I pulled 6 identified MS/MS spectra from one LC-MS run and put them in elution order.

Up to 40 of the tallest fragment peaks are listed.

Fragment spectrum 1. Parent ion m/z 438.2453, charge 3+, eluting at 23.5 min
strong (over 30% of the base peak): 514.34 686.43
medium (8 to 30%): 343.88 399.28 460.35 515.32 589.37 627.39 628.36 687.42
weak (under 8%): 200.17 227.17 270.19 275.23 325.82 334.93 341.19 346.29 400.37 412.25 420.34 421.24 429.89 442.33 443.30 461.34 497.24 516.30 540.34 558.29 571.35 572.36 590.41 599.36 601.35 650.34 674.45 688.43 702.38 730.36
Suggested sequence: RLEDLPENAKK, probability 0.99
Mods: none
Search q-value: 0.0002
Explained peaks: 514.34 -> b4, 686.43 -> y6, 627.39 -> b5, 515.32 -> b4 isotope, 343.88 -> y6++, 687.42 -> y6 isotope, 589.37 -> y5, 460.35 -> y4, 628.36 -> b5 isotope, 399.28 -> b3, 442.33 -> y4-H2O, 571.35 -> y5-H2O, 590.41 -> y5 isotope, 497.24 -> b4-NH3, 461.34 -> y4 isotope, 275.23 -> y2, 270.19 -> b2, 346.29 -> y3, 200.17 -> b3++

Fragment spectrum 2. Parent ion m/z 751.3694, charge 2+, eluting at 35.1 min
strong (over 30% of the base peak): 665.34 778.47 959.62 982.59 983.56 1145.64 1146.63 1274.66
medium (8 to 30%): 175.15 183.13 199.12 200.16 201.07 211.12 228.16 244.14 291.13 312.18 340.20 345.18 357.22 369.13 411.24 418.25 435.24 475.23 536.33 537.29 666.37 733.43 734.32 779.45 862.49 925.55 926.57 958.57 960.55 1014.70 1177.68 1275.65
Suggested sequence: LNEYGFIETPYR, probability 0.99
Mods: none
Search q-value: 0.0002
Explained peaks: 982.59 -> y8, 1145.64 -> y9, 983.56 -> y8 isotope, 665.34 -> y5, 778.47 -> y6, 1146.63 -> y9 isotope, 1274.66 -> y10, 357.22 -> b3, 925.55 -> y7, 228.16 -> b2, 1275.65 -> y10 isotope, 536.33 -> y4, 435.24 -> y3, 926.57 -> y7 isotope, 779.45 -> y6 isotope, 418.25 -> y3-NH3, 211.12 -> b2-NH3, 666.37 -> y5 isotope, 537.29 -> y4 isotope, 340.20 -> b3-NH3, 175.15 -> y1

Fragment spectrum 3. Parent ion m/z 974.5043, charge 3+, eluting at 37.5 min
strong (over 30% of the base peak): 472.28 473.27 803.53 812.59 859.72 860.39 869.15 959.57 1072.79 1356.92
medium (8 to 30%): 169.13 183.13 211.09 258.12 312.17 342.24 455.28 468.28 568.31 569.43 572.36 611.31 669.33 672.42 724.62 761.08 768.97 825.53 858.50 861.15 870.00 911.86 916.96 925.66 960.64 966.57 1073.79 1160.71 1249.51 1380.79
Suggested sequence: IPVDGEILTGHSSVDESLLTGESLPVEK, probability 0.90
Mods: none
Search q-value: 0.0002
Explained peaks: 472.28 -> y4, 959.57 -> y9, 1072.79 -> y10, 473.27 -> y4 isotope, 869.15 -> b17++, 858.50 -> y8, 568.31 -> y5-NH3, 960.64 -> y9 isotope, 1073.79 -> y10 isotope, 672.42 -> y6, 761.08 -> b15++, 825.53 -> b16++, 611.31 -> b6, 211.09 -> b2, 1249.51 -> y24++, 455.28 -> y4-NH3, 925.66 -> b18++, 258.12 -> y2-H2O, 183.13 -> a2

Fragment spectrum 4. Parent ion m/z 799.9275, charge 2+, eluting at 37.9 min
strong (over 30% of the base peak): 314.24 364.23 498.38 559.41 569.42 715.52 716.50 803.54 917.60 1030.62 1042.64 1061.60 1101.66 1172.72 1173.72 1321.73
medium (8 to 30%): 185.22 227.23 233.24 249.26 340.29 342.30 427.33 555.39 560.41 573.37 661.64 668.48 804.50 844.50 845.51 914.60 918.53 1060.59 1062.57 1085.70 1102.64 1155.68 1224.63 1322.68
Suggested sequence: SPELAALNPFPVTDK, probability 0.99
Mods: none
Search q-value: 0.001
Explained peaks: 559.41 -> y5, 803.54 -> y7, 1172.72 -> y11, 314.24 -> b3, 1101.66 -> y10, 917.60 -> y8, 1030.62 -> y9, 1173.72 -> y11 isotope, 569.42 -> b6, 498.38 -> b5, 804.50 -> y7 isotope, 1102.64 -> y10 isotope, 427.33 -> b4, 185.22 -> b2, 560.41 -> y5 isotope, 918.53 -> y8 isotope, 1155.68 -> y11-NH3

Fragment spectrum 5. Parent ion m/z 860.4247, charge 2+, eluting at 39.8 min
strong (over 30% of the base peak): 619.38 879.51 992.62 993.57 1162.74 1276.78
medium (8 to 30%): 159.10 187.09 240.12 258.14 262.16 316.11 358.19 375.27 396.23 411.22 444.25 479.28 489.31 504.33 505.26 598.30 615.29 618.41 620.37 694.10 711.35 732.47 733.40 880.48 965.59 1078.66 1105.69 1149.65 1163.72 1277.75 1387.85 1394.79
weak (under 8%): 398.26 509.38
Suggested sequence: DAEQNGIIFIDEIDK, probability 0.99
Mods: none
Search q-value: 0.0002
Explained peaks: 992.62 -> y8, 879.51 -> y7, 619.38 -> y5, 993.57 -> y8 isotope, 1162.74 -> y10, 1276.78 -> y11, 880.48 -> y7 isotope, 732.47 -> y6, 187.09 -> b2, 504.33 -> y4, 316.11 -> b3, 1277.75 -> y11 isotope, 1163.72 -> y10 isotope, 262.16 -> y2, 159.10 -> a2, 1105.69 -> y9, 598.30 -> b6-NH3, 615.29 -> b6, 375.27 -> y3, 694.10 -> y12-H2O++, 733.40 -> y6 isotope, 1387.85 -> y12-NH3, 358.19 -> y3-NH3, 444.25 -> b4, 620.37 -> y5 isotope, 711.35 -> b7-NH3

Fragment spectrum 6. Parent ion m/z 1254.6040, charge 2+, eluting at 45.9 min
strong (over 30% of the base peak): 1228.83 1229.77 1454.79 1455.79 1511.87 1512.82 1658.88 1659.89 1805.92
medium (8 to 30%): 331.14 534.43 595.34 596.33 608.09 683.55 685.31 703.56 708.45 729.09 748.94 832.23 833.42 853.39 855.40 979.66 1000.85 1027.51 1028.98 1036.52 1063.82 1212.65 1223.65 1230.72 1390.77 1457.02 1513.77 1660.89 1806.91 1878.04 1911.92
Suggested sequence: STGIGDTAFFGPEPEFFIFDSVK, probability 0.90
Mods: none
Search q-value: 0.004
Explained peaks: 1228.83 -> y10, 1511.87 -> y13, 1512.82 -> y13 isotope, 1454.79 -> y12, 1658.88 -> y14, 1455.79 -> y12 isotope, 1659.89 -> y14 isotope, 1805.92 -> y15, 1229.77 -> y10 isotope, 855.40 -> y7, 1806.91 -> y15 isotope, 833.42 -> b9-NH3, 703.56 -> b8, 708.45 -> y6, 595.34 -> y5, 685.31 -> b8-H2O, 979.66 -> b10-H2O, 1036.52 -> b11-H2O

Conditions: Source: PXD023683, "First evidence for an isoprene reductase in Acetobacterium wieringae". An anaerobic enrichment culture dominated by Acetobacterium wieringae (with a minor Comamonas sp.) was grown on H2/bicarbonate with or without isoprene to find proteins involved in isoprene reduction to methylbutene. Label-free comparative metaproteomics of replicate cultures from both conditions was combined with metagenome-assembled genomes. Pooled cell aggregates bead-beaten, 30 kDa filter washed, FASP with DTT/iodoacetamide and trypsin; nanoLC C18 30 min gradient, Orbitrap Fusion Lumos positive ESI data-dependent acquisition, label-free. Sample conditions: organism: enrichment culture (Acetobacterium wieringae and Comamonas sp.); material: cells; medium: H2/bicarbonate minimal medium; treatment: no isoprene; time: 10 days. The digestion used trypsin. MS/MS on Orbitrap Fusion Lumos, fragmentation by HCD. Fragment masses are of low resolution, good to about 0.5 m/z.